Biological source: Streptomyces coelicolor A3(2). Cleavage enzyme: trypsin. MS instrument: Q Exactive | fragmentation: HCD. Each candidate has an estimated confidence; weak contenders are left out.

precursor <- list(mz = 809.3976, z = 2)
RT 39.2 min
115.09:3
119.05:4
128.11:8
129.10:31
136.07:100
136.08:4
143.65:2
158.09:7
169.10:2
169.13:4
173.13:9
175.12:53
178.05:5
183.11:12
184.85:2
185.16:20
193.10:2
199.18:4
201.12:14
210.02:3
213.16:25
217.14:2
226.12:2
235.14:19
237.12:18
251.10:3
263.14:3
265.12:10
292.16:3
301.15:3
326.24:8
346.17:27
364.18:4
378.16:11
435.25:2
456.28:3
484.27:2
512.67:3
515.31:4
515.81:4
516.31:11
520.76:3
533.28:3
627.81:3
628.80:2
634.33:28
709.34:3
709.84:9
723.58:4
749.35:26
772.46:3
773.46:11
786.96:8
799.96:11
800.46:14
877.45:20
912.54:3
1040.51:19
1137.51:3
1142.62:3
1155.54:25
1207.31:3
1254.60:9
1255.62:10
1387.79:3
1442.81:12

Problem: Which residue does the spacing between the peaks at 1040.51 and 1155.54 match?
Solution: The interval measures 115.03 and matches aspartate (D), residue mass 115.03.

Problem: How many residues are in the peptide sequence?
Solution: A total of 13 residues.

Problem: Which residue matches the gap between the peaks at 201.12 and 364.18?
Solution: The difference is 163.06, which corresponds to tyrosine (Y), residue mass 163.06.

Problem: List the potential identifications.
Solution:
* VTYVDYKDTNMLR [0.99]

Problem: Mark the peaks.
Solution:
* 136.07 = imm. Y
* 158.09 = y1-NH3
* 173.13 = a2
* 175.12 = y1
* 183.11 = b2-H2O
* 201.12 = b2
* 235.14 = YV-CO internal
* 237.12 = TY-CO internal
* 263.14 = YV internal
* 265.12 = TY internal
* 292.16 = YK internal
* 346.17 = b3-H2O
* 364.18 = b3
* 378.16 = YVD internal
* 520.76 = y8²⁺
* 533.28 = y4
* 627.81 = y10²⁺
* 634.33 = y5
* 709.34 = y11²⁺
* 749.35 = y6
* 877.45 = y7
* 1040.51 = y8
* 1155.54 = y9
* 1254.60 = y10

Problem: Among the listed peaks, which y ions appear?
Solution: y1, y4, y5, y6, y7, y8, y9, y10 and y11.

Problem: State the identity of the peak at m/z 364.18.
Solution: That's b3 at m/z 364.18, in other words the first 3 residues (VTY), charge 1+.